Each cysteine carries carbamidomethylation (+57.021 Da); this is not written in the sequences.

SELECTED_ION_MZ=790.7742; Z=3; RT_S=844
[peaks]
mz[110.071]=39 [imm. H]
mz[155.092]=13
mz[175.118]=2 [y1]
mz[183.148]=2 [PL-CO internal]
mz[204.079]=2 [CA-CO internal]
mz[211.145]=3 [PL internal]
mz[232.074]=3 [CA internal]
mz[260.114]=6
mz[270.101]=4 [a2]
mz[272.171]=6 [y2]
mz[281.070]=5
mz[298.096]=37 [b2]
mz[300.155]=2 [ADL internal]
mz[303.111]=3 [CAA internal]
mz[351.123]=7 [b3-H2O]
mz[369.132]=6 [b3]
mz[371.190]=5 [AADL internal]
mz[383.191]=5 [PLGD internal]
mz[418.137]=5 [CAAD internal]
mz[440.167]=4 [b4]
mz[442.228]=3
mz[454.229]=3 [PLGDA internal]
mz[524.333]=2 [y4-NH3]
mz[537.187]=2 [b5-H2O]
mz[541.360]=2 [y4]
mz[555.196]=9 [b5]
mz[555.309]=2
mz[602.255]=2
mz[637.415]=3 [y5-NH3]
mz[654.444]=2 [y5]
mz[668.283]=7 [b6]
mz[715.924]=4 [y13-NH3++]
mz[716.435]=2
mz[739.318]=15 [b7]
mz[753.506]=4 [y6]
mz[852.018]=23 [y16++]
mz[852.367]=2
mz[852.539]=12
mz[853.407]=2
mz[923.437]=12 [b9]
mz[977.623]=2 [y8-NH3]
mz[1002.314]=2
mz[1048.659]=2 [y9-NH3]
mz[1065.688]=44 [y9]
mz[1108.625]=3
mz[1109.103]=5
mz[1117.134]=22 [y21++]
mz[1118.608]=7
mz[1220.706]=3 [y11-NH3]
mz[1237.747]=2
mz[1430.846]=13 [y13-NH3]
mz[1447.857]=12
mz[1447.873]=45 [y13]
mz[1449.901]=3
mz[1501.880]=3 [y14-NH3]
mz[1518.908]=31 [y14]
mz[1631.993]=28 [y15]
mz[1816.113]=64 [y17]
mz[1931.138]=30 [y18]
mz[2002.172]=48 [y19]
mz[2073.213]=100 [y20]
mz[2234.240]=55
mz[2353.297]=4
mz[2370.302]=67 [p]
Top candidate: HCAADLALAPLGDAQLVLLRPR
Assignment confidence: near certain
Mods: only the fixed ones
Chemical formula: C104H176N32O29S
Backbone bonds with an ion: 15 of 21
Measured neutral mass: 2369.301 Da
Residues the ladder does not order: P10-D13, A14-L16, L19-R20

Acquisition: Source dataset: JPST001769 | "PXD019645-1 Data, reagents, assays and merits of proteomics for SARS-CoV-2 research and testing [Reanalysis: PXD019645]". The proteins underwent trypsin digestion. What were the spectra measured on? Orbitrap Fusion Lumos.